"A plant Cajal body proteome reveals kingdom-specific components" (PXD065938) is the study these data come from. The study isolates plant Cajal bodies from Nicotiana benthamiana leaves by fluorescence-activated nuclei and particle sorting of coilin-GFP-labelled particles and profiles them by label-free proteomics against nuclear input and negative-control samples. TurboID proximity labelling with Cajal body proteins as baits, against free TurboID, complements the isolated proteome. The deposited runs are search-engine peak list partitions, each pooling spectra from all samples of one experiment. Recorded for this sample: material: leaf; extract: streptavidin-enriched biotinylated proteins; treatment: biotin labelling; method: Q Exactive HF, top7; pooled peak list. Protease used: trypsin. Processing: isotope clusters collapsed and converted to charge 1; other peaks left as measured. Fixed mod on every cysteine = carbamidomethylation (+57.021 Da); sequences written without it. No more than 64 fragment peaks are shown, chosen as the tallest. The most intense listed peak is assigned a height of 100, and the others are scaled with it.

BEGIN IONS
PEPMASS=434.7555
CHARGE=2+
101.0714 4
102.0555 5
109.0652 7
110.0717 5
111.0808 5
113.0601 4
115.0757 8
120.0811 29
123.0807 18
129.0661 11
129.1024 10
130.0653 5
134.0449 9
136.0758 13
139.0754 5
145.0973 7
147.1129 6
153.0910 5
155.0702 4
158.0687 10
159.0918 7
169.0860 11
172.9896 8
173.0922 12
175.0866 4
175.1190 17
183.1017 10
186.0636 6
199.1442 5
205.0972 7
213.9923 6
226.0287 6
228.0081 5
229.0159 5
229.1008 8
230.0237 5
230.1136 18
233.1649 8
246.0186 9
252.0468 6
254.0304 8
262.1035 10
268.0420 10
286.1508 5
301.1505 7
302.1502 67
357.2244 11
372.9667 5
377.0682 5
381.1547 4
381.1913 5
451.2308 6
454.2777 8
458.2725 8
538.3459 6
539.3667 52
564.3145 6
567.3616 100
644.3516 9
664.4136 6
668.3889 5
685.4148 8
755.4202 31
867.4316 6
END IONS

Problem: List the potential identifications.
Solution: {"ISRPLPW": 0.98}

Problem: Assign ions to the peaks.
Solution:
imm(W): 159.0918
y_1: 205.0972
y_2: 302.1502
b_3: 357.2244
b_4: 454.2777
a_5: 539.3667
b_5: 567.3616
b_6: 664.4136
y_5: 668.3889
y_6: 755.4202

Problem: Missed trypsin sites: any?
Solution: None were missed.

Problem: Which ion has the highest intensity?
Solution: The ion at m/z 567.3616 is b_5, corresponding to the first 5 residues (ISRPL), charge 1+.

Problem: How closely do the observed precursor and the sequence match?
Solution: With a calculated m/z of 434.7556, the error comes to -0.3 ppm.